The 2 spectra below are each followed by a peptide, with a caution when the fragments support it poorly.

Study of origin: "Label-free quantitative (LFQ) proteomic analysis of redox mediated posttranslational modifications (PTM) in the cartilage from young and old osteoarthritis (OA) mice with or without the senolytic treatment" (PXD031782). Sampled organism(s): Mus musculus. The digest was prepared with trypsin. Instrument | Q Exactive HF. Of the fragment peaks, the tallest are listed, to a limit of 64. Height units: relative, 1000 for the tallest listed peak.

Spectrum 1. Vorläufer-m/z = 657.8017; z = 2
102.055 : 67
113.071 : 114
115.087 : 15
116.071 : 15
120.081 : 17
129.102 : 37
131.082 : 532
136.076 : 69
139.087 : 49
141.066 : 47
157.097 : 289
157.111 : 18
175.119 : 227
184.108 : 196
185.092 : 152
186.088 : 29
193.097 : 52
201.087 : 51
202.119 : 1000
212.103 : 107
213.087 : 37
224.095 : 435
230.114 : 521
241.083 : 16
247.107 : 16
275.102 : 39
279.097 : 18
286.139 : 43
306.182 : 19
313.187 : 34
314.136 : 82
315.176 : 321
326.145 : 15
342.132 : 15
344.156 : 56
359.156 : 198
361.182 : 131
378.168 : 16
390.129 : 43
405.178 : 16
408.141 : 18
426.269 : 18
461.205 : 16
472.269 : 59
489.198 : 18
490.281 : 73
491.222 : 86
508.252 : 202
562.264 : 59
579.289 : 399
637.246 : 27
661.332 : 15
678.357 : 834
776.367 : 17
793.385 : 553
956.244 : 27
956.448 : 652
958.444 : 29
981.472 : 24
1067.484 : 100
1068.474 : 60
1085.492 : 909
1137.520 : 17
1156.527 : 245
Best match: [+57.0215]-TAEYDVAFGER
How sure: 0.80
Ion assignments: {"a2": 202.119, "y9": 1085.492, "y6": 678.357, "y8": 956.448, "y7": 793.385, "a1": 131.082, "b2": 230.114, "y5": 579.289, "y10": 1156.527, "y1": 175.119, "y4": 508.252, "b3": 359.156, "y3": 361.182, "b2-18": 212.103, "y9-18": 1067.484, "y4-17": 491.222, "immonium Y": 136.076, "immonium E": 102.055, "y5-17": 562.264, "y3-17": 344.156, "AE internal": 201.087, "EYD-18 internal": 390.129, "DVA internal": 286.139, "b5": 637.246, "YD internal": 279.097, "EYD internal": 408.141, "immonium F": 120.081, "YDV internal": 378.168, "AFGE internal": 405.178, "y6-17": 661.332}

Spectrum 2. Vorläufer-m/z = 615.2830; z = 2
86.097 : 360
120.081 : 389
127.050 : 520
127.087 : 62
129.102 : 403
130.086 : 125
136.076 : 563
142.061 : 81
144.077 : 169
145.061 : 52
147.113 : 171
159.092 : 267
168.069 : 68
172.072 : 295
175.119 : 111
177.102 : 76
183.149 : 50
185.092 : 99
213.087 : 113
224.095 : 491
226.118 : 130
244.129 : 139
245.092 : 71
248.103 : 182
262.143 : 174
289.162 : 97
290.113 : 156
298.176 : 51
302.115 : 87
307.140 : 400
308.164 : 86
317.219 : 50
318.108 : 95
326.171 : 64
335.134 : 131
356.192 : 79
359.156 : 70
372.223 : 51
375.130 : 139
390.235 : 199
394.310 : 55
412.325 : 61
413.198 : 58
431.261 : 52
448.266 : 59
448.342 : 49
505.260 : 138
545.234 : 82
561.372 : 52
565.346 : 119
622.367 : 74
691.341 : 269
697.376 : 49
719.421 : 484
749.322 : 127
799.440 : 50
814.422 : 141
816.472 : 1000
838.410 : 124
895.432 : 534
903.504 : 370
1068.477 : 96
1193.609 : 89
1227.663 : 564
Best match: [+57.0215]-NYGFWDKDK
How sure: 0.70
Ion assignments: {"immonium Y": 136.076, "y7": 895.432, "y1-18": 129.102, "a2": 307.140, "immonium F": 120.081, "b1": 172.072, "y5": 691.341, "immonium W": 159.092, "y3": 390.235, "y2": 262.143, "y1": 147.113, "a1": 144.077, "b3-17": 375.130, "y2-18": 244.129, "y4": 505.260, "b2": 335.134, "y1-17": 130.086, "y6": 838.410, "b2-17": 318.108, "WDKD internal": 545.234, "DKD internal": 359.156, "y3-18": 372.223}